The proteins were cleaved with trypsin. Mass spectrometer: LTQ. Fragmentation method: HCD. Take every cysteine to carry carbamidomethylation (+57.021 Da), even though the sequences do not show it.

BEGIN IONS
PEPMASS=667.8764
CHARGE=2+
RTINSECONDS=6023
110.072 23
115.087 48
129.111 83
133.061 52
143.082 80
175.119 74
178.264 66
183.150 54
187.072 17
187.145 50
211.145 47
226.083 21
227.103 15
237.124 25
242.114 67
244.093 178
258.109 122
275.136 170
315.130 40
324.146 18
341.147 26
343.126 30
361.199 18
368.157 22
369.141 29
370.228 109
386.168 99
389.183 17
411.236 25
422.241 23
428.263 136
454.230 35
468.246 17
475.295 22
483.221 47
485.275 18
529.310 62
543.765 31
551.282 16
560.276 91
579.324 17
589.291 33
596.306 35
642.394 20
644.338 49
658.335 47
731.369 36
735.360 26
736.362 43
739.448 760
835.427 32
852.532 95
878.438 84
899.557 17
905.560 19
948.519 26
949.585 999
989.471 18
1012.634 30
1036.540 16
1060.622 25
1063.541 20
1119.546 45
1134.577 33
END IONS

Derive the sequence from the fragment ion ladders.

The precursor sits at m/z 667.8764 with charge 2+, so the neutral mass is 1333.738 Da.

Beginning at water plus a proton (19.018), read the y ions from the C-terminus:
y1 175.119: +156.101 = R
y? 428.263: +253.144 = possibly P + R (order not shown)
y? 529.310: +101.047 = T
y? 642.394: +113.084 = L/I
y? 739.448: +97.054 = P
y? 852.532: +113.084 = L/I
y? 949.585: +97.053 = P
Delta (MH+ - last y): 385.16 = an unread stretch

b ions: N-terminus first, starting mass one proton (1.007):
b2 143.082: +142.075 = possibly A + A
b3 258.109: +115.027 = D
b4 386.168: +128.059 = Q
b5 483.221: +97.053 = P
b6 596.306: +113.085 = L/I

So far the sequence reads [142.075]DQPLPLT[253.144]R, with masses in place of the unread parts. L stands for leucine or isoleucine, which have the same mass.

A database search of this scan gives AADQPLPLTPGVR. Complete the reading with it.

Gap 142.075 -> AA (142.074)
Gap 253.144 -> PGV (253.143)
Whole peptide: calculated 1333.735 Da, measured 1333.738.

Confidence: 0.99
Fragment assignments:
| m/z | ion |
|---|---|
| 115.087 | a2 |
| 143.082 | b2 |
| 175.119 | y1 |
| 183.150 | internal-PL-CO |
| 187.072 | internal-AD |
| 211.145 | internal-PL |
| 244.093 | internal-DQ |
| 258.109 | b3 |
| 315.130 | internal-ADQ |
| 341.147 | internal-DQP |
| 368.157 | b4-H2O |
| 369.141 | b4-NH3 |
| 370.228 | y7(2+) |
| 386.168 | b4 |
| 411.236 | y4-NH3 |
| 428.263 | y4 |
| 454.230 | internal-DQPL |
| 475.295 | y9(2+) |
| 483.221 | b5 |
| 529.310 | y5 |
| 596.306 | b6 |
| 642.394 | y6 |
| 739.448 | y7 |
| 852.532 | y8 |
| 949.585 | y9 |
| 1060.622 | y10-NH3 |